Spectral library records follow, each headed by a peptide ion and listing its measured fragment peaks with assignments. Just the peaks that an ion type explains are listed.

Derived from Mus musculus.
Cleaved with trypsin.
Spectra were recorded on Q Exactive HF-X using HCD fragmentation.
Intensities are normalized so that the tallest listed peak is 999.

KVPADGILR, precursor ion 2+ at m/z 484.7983
70.066,688 <immonium P>; 72.081,365 <immonium V>; 84.081,512 <immonium K-NH3>; 86.097,999 <immonium L/I>; 175.119,372 <y1+>
228.170,161 <b2+>; 371.216,482 <y7++>; 458.309,170 <y4+>; 573.339,139 <y5+>; 644.370,134 <y6+>
741.424,937 <y7+>
Posterior probability: 99%

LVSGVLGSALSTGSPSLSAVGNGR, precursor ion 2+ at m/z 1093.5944
175.119,118 <y1+>; 185.164,99 <a2+>; 213.160,88 <b2+>; 226.119,72 <int. VSG-H2O>; 232.141,90 <y2+>
244.129,202 <int. VSG>; 339.203,104 <b4-H2O+>; 343.198,74 <int. VSGV>; 357.214,411 <b4+>; 403.204,454 <y4+>
428.289,201 <a5+>; 456.282,325 <b5+>; 502.274,158 <y5+>; 569.370,97 <b6+>; 573.310,147 <y6+>
660.342,230 <y7+>; 766.447,191 <b9-H2O+>; 773.429,80 <y8+>; 784.460,135 <b9+>; 897.547,76 <b10+>
957.510,773 <y10+>; 1044.543,264 <y11+>; 1101.562,612 <y12+>; 1202.610,493 <y13+>; 1271.620,99 <y14-H2O+>
1289.642,999 <y14+>; 1402.724,601 <y15+>; 1473.768,387 <y16+>; 1560.796,285 <y17+>; 1617.816,770 <y18+>
1730.909,384 <y19+>
Posterior probability: 99%